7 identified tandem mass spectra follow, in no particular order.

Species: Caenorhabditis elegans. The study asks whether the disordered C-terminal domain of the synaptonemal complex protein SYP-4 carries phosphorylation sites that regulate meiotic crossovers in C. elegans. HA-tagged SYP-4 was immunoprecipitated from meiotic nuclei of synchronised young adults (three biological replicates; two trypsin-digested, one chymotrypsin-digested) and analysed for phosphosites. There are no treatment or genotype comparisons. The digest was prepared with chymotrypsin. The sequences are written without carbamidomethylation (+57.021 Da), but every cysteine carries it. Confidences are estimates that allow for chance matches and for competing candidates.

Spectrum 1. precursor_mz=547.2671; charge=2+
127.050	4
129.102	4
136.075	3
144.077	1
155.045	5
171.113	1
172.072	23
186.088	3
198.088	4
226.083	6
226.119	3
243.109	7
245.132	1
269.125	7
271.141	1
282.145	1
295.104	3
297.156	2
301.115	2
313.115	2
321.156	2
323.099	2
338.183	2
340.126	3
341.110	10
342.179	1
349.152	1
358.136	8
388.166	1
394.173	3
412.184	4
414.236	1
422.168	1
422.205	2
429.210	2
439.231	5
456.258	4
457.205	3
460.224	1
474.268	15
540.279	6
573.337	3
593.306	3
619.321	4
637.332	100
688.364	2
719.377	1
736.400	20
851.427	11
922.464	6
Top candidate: GNADVPTTRY
Probability correct: 99%
Could also be: nothing close
Calculated monoisotopic mass: 1092.5200 Da
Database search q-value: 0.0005
Measured neutral mass: 1092.520 Da
Stretches of unproven order: G1-N2, R9-Y10
Peak assignments:
127.050	4	?
129.102	4	?
136.075	3	immonium Y
144.077	1	a2+
155.045	5	b2-NH3+
171.113	1	?
172.072	23	b2+
186.088	3	NA internal
198.088	4	?
226.083	6	b3-NH3+
226.119	3	?
243.109	7	b3+
245.132	1	?
269.125	7	?
271.141	1	?
282.145	1	?
295.104	3	?
297.156	2	?
301.115	2	NAD internal
313.115	2	?
321.156	2	y2-NH3+
323.099	2	?
338.183	2	y2+
340.126	3	b4-H2O+
341.110	10	b4-NH3+
342.179	1	?
349.152	1	?
358.136	8	b4+
388.166	1	?
394.173	3	?
412.184	4	?
414.236	1	?
422.168	1	?
422.205	2	y3-NH3+
429.210	2	a5+
439.231	5	y3+
456.258	4	PTTR internal
457.205	3	b5+
460.224	1	?
474.268	15	?
540.279	6	y4+
573.337	3	?
593.306	3	?
619.321	4	y5-H2O+
637.332	100	y5+
688.364	2	?
719.377	1	y6-NH3+
736.400	20	y6+
851.427	11	y7+
922.464	6	y8+

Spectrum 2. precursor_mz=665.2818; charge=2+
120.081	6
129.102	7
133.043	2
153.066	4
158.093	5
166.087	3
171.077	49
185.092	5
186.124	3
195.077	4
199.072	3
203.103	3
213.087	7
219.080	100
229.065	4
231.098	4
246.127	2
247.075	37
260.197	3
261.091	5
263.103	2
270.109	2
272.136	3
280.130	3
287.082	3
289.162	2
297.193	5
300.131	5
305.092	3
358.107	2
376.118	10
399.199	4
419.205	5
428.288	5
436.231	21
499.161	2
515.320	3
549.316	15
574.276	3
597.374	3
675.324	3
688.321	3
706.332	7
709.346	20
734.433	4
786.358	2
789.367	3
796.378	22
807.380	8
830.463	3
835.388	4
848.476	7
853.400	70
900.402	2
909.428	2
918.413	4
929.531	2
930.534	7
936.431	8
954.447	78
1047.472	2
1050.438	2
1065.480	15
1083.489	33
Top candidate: DMETGSCIRNF
Probability correct: 99%
Could also be: nothing close
Calculated monoisotopic mass: 1328.5489 Da
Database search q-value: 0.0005
Measured neutral mass: 1328.549 Da
Stretches of unproven order: D1-M2
Peak assignments:
120.081	6	immonium F
129.102	7	?
133.043	2	immonium C(cam)
153.066	4	?
158.093	5	?
166.087	3	y1+
171.077	49	?
185.092	5	?
186.124	3	?
195.077	4	?
199.072	3	?
203.103	3	ET-CO internal
213.087	7	ET-H2O internal
219.080	100	a2+
229.065	4	b2-H2O+
231.098	4	ET internal
246.127	2	?
247.075	37	b2+
260.197	3	?
261.091	5	ME internal
263.103	2	y2-NH3+
270.109	2	?
272.136	3	?
280.130	3	y2+
287.082	3	GSC-H2O internal
289.162	2	?
297.193	5	?
300.131	5	?
305.092	3	GSC internal
358.107	2	b3-H2O+
376.118	10	b3+
399.199	4	?
419.205	5	y3-NH3+
428.288	5	?
436.231	21	y3+
499.161	2	?
515.320	3	?
549.316	15	y4+
574.276	3	?
597.374	3	?
675.324	3	?
688.321	3	?
706.332	7	?
709.346	20	y5+
734.433	4	?
786.358	2	?
789.367	3	?
796.378	22	y6+
807.380	8	?
830.463	3	?
835.388	4	y7-H2O+
848.476	7	?
853.400	70	y7+
900.402	2	?
909.428	2	?
918.413	4	?
929.531	2	?
930.534	7	?
936.431	8	y8-H2O+
954.447	78	y8+
1047.472	2	?
1050.438	2	b9+
1065.480	15	y9-H2O+
1083.489	33	y9+

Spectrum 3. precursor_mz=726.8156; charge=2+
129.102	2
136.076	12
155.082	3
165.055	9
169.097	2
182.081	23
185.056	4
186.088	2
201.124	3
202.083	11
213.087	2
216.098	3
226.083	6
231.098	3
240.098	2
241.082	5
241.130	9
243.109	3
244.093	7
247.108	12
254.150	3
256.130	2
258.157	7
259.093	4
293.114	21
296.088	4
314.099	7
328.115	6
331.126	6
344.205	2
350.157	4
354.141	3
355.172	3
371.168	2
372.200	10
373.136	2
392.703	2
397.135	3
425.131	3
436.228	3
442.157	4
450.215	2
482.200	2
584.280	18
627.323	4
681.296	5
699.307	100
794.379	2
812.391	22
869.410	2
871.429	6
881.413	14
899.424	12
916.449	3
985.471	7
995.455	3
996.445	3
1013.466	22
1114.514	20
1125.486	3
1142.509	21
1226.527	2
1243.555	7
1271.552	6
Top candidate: TRNPDDISNEEY
Probability correct: 99%
Could also be: nothing close
Calculated monoisotopic mass: 1451.6165 Da
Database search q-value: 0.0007
Measured neutral mass: 1451.617 Da
Stretches of unproven order: T1-R2, P4-D5
Peak assignments:
129.102	2	?
136.076	12	immonium Y
155.082	3	?
165.055	9	?
169.097	2	?
182.081	23	y1+
185.056	4	?
186.088	2	?
201.124	3	IS internal
202.083	11	SN internal
213.087	2	PD internal
216.098	3	NE-CO internal
226.083	6	NE-H2O internal
231.098	3	EE-CO internal
240.098	2	?
241.082	5	EE-H2O internal
241.130	9	b2-NH3+
243.109	3	?
244.093	7	NE internal
247.108	12	?
254.150	3	?
256.130	2	?
258.157	7	b2+
259.093	4	EE internal
293.114	21	y2-H2O+
296.088	4	?
314.099	7	?
328.115	6	PDD internal
331.126	6	SNE internal
344.205	2	a3+
350.157	4	b6++
354.141	3	?
355.172	3	b3-NH3+
371.168	2	?
372.200	10	b3+
373.136	2	NEE internal
392.703	2	?
397.135	3	?
425.131	3	?
436.228	3	?
442.157	4	NPDD internal
450.215	2	b8++
482.200	2	?
584.280	18	b5+
627.323	4	?
681.296	5	b6-H2O+
699.307	100	b6+
794.379	2	b7-H2O+
812.391	22	b7+
869.410	2	?
871.429	6	a8+
881.413	14	b8-H2O+
899.424	12	b8+
916.449	3	?
985.471	7	a9+
995.455	3	b9-H2O+
996.445	3	b9-NH3+
1013.466	22	b9+
1114.514	20	a10+
1125.486	3	b10-NH3+
1142.509	21	b10+
1226.527	2	?
1243.555	7	a11+
1271.552	6	b11+

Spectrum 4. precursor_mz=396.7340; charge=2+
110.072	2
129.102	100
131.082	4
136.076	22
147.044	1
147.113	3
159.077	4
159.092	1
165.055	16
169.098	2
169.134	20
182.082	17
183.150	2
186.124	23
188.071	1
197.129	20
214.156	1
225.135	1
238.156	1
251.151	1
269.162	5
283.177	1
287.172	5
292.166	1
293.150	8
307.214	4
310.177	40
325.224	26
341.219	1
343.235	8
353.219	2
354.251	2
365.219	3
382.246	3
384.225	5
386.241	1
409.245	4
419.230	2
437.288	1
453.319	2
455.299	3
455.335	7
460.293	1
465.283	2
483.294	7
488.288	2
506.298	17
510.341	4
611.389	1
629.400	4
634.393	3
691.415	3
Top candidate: TGKPVKY
Probability correct: 99%
Could also be: nothing close
Calculated monoisotopic mass: 791.4541 Da
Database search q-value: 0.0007
Measured neutral mass: 791.453 Da
Stretches of unproven order: none
Peak assignments:
110.072	2	?
129.102	100	?
131.082	4	a2+
136.076	22	immonium Y
147.044	1	?
147.113	3	?
159.077	4	b2+
159.092	1	?
165.055	16	?
169.098	2	?
169.134	20	?
182.082	17	y1+
183.150	2	?
186.124	23	?
188.071	1	?
197.129	20	?
214.156	1	?
225.135	1	?
238.156	1	?
251.151	1	?
269.162	5	b3-H2O+
283.177	1	GKP internal
287.172	5	b3+
292.166	1	y2-H2O+
293.150	8	y2-NH3+
307.214	4	?
310.177	40	y2+
325.224	26	KPV internal
341.219	1	?
343.235	8	?
353.219	2	?
354.251	2	?
365.219	3	?
382.246	3	GKPV internal
384.225	5	b4+
386.241	1	?
409.245	4	y3+
419.230	2	?
437.288	1	?
453.319	2	KPVK internal
455.299	3	a5+
455.335	7	?
460.293	1	?
465.283	2	b5-H2O+
483.294	7	b5+
488.288	2	y4-H2O+
506.298	17	y4+
510.341	4	?
611.389	1	b6+
629.400	4	?
634.393	3	y5+
691.415	3	y6+

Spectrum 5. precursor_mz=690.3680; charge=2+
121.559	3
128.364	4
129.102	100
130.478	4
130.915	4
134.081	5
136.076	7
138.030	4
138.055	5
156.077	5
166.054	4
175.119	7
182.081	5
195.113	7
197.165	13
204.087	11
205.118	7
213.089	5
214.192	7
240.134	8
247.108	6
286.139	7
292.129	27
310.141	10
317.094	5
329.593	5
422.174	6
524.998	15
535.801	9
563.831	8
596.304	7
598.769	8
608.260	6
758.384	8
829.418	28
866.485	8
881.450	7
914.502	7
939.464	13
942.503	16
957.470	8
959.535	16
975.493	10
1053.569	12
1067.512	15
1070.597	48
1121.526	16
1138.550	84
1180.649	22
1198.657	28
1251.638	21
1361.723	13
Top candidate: KIAADRETGKQY
Probability correct: 99%
Could also be: nothing close
Calculated monoisotopic mass: 1378.7205 Da
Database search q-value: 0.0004
Measured neutral mass: 1378.721 Da
Stretches of unproven order: A4-D5, R6-E7, T8-G9
Peak assignments:
121.559	3	?
128.364	4	?
129.102	100	?
130.478	4	?
130.915	4	?
134.081	5	?
136.076	7	immonium Y
138.030	4	?
138.055	5	?
156.077	5	?
166.054	4	?
175.119	7	?
182.081	5	y1+
195.113	7	?
197.165	13	?
204.087	11	?
205.118	7	?
213.089	5	?
214.192	7	a2+
240.134	8	?
247.108	6	?
286.139	7	?
292.129	27	y2-H2O+
310.141	10	y2+
317.094	5	?
329.593	5	?
422.174	6	?
524.998	15	?
535.801	9	b10++
563.831	8	?
596.304	7	y5+
598.769	8	?
608.260	6	?
758.384	8	?
829.418	28	?
866.485	8	?
881.450	7	y7+
914.502	7	a9+
939.464	13	?
942.503	16	b9+
957.470	8	?
959.535	16	?
975.493	10	?
1053.569	12	b10-NH3+
1067.512	15	y9+
1070.597	48	b10+
1121.526	16	y10-NH3+
1138.550	84	y10+
1180.649	22	b11-H2O+
1198.657	28	b11+
1251.638	21	y11+
1361.723	13	?

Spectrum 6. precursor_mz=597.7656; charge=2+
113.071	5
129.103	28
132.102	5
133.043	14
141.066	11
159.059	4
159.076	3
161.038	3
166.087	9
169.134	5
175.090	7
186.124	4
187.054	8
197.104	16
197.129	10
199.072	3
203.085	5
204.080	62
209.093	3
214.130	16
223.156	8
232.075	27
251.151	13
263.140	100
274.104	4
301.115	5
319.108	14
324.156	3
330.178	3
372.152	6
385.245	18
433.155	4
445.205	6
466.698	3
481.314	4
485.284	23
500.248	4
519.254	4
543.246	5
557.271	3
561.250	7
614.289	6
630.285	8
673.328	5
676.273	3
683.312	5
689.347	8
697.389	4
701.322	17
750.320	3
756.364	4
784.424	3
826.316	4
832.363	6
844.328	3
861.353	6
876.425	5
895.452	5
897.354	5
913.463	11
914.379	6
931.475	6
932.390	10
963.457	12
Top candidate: CASGGKDGQAML
Probability correct: 99%
Could also be: nothing close
Calculated monoisotopic mass: 1193.5169 Da
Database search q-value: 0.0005
Measured neutral mass: 1193.517 Da
Stretches of unproven order: C1-A2, G8-Q9
Peak assignments:
113.071	5	?
129.103	28	?
132.102	5	y1+
133.043	14	a1+
141.066	11	AS-H2O internal
159.059	4	?
159.076	3	AS internal
161.038	3	?
166.087	9	?
169.134	5	?
175.090	7	AM-CO internal
186.124	4	GK internal
187.054	8	?
197.104	16	?
197.129	10	?
199.072	3	?
203.085	5	AM internal
204.080	62	a2+
209.093	3	?
214.130	16	?
223.156	8	?
232.075	27	b2+
251.151	13	?
263.140	100	y2+
274.104	4	?
301.115	5	DGQ internal
319.108	14	b3+
324.156	3	?
330.178	3	SGGK internal
372.152	6	DGQA internal
385.245	18	?
433.155	4	b5+
445.205	6	?
466.698	3	b10++
481.314	4	?
485.284	23	?
500.248	4	?
519.254	4	?
543.246	5	?
557.271	3	?
561.250	7	b6+
614.289	6	?
630.285	8	?
673.328	5	?
676.273	3	b7+
683.312	5	?
689.347	8	?
697.389	4	?
701.322	17	?
750.320	3	?
756.364	4	?
784.424	3	?
826.316	4	?
832.363	6	?
844.328	3	b9-NH3+
861.353	6	b9+
876.425	5	y9+
895.452	5	?
897.354	5	?
913.463	11	?
914.379	6	b10-H2O+
931.475	6	?
932.390	10	b10+
963.457	12	y10+

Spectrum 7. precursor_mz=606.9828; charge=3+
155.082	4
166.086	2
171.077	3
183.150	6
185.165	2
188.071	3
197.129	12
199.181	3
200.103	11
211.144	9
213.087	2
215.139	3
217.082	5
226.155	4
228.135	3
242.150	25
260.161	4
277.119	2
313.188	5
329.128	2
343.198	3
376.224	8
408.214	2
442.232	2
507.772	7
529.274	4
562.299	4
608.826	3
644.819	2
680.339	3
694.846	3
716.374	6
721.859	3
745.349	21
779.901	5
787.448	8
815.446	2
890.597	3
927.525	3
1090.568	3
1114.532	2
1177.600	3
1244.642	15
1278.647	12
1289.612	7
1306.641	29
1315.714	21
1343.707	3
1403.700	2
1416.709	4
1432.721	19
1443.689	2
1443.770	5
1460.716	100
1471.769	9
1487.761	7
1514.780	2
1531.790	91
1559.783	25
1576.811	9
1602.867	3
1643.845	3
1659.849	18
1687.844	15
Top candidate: TDISGRDIRYEPGVQL
Probability correct: 99%
Could also be: nothing close
Calculated monoisotopic mass: 1817.9272 Da
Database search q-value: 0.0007
Measured neutral mass: 1817.927 Da
Stretches of unproven order: T1-D2, I3-D7, I8-R9
Peak assignments:
155.082	4	?
166.086	2	?
171.077	3	?
183.150	6	?
185.165	2	?
188.071	3	?
197.129	12	?
199.181	3	?
200.103	11	?
211.144	9	?
213.087	2	?
215.139	3	?
217.082	5	b2+
226.155	4	?
228.135	3	?
242.150	25	y2-H2O+
260.161	4	y2+
277.119	2	?
313.188	5	?
329.128	2	?
343.198	3	?
376.224	8	?
408.214	2	?
442.232	2	?
507.772	7	b9++
529.274	4	?
562.299	4	IRYE internal
608.826	3	?
644.819	2	b11-H2O++
680.339	3	?
694.846	3	?
716.374	6	?
721.859	3	b13-H2O++
745.349	21	b7+
779.901	5	?
787.448	8	?
815.446	2	?
890.597	3	?
927.525	3	?
1090.568	3	?
1114.532	2	?
1177.600	3	b10+
1244.642	15	?
1278.647	12	a11+
1289.612	7	b11-NH3+
1306.641	29	b11+
1315.714	21	?
1343.707	3	?
1403.700	2	b12+
1416.709	4	?
1432.721	19	a13+
1443.689	2	b13-NH3+
1443.770	5	?
1460.716	100	b13+
1471.769	9	y13-H2O+
1487.761	7	?
1514.780	2	?
1531.790	91	a14+
1559.783	25	b14+
1576.811	9	?
1602.867	3	y14+
1643.845	3	?
1659.849	18	a15+
1687.844	15	b15+